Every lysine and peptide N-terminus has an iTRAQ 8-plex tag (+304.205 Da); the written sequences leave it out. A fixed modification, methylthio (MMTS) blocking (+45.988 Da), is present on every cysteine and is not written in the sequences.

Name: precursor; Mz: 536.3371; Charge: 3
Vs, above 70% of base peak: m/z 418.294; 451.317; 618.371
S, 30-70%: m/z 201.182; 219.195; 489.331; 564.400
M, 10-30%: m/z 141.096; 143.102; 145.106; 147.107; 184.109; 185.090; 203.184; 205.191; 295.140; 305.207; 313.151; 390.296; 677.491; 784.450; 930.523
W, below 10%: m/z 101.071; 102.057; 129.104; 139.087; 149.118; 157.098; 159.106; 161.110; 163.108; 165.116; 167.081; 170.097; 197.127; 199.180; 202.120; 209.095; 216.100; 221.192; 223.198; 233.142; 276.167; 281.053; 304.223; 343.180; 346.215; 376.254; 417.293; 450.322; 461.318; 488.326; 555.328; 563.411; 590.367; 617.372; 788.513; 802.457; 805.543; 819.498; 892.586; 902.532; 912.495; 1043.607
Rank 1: LAEPSQLLK, 0.99
Modifications: only the fixed ones
Calculated mass: 1605.9915 Da
Precursor error: -1.3 ppm
Explained intensity: 61%
Cleavages seen: 8 of 8
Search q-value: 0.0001
Protein: Junction plakoglobin (JUP, P14923)
Protein positions: 116-124
Protein's organism: Homo sapiens
Order not fixed by the main ion series: none
Labelled peaks:
Q immonium	101.071
int(PS-CO)	157.098
int(PS-H2O)	167.081
int(PS)	185.090
int(PSQ-H2O)	295.140
int(PSQ)	313.151
a1	390.296
b1	418.294
y1	451.317
b2	489.331
y2	564.400
b3	618.371
y3	677.491
b5-H2O	784.450
y4-NH3	788.513
b5	802.457
y4	805.543
y5	892.586
b6-H2O	912.495
b6	930.523
b7	1043.607

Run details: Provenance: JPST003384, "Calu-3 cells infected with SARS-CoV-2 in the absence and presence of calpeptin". The sample was prepared from Homo sapiens. Sample conditions: strain: Calu-3; material: cells. Digest: trypsin. Data were collected on TripleTOF 5600.